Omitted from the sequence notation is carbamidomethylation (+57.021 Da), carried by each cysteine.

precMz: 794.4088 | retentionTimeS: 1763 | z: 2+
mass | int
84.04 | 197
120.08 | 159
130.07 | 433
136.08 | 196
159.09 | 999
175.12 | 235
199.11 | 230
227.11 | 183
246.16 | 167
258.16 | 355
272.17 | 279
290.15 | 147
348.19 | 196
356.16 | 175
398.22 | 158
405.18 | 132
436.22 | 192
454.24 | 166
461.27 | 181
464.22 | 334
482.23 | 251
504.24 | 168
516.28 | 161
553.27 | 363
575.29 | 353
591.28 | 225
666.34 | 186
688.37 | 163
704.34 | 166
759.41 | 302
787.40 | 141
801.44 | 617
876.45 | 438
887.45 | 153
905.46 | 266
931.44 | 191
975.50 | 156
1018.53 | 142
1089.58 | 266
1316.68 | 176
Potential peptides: {"GLTPTGM(ox)LPSGVLSGGK": 0.90}
Chemical formula: C68H118N18O23S
Calculated monoisotopic mass: 1586.8338 Da
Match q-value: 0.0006
Protein: Protein phosphatase 3 catalytic subunit alpha (PPP3CA, Q08209)
Residues: 425-441
Annotated peaks: 801.44 y9+, 759.41 a8+, 348.19 y4+, 461.27 y5+, 1316.68 y14+, 787.40 b8+

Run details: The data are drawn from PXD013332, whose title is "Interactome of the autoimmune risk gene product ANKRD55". The origin of the sample is Homo sapiens. Recorded for this sample: strain: HEK293; material: cells; genotype: overexpression of FLAG-ANKRD55 isoform 001; extract: total protein extract, FLAG immunoprecipitate; method: nanoLC-MS/MS, LTQ Orbitrap XL, DDA CID. Digestion was done with trypsin. Fragmentation used: CID.